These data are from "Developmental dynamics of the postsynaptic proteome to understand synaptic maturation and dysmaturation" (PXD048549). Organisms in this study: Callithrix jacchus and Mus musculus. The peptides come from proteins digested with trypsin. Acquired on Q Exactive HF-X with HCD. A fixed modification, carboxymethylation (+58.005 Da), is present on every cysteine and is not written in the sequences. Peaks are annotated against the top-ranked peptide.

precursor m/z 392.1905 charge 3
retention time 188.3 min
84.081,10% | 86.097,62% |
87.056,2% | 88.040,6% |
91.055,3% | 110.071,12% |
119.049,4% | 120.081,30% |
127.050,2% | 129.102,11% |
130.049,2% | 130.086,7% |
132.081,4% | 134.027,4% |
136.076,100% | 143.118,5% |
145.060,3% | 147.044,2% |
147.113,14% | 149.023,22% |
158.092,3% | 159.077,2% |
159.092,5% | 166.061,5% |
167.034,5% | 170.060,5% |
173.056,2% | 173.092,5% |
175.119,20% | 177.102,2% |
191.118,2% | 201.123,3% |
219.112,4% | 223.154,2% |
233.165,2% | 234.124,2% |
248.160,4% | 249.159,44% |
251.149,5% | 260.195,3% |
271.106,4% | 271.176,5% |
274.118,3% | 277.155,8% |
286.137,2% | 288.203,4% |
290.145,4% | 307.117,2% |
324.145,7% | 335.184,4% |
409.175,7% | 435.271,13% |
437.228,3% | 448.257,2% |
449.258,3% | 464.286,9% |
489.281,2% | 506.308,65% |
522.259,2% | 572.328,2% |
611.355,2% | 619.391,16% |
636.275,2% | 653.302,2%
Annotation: y1 at 147.113, y2 at 248.160, y3 at 409.175, y4 at 522.259, b2 at 324.145, b3 at 437.228, b5 at 653.302, y1-H2O at 129.102, y1-NH3 at 130.086, immonium K-NH3 at 84.081, immonium L/I at 86.097, immonium D at 88.040, immonium H at 110.071, immonium W at 159.092
Best candidate: WHLTDLCTK 99%
Mods: only the fixed ones
Chemical formula: C52H79N13O16S
Calculated mass: 1173.5488 Da
Error: +0.7 ppm
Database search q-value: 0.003
Species: Callithrix jacchus
Precursor neutral mass: 1173.550 Da
Residues the ladder does not order: W1-H2, T4-D5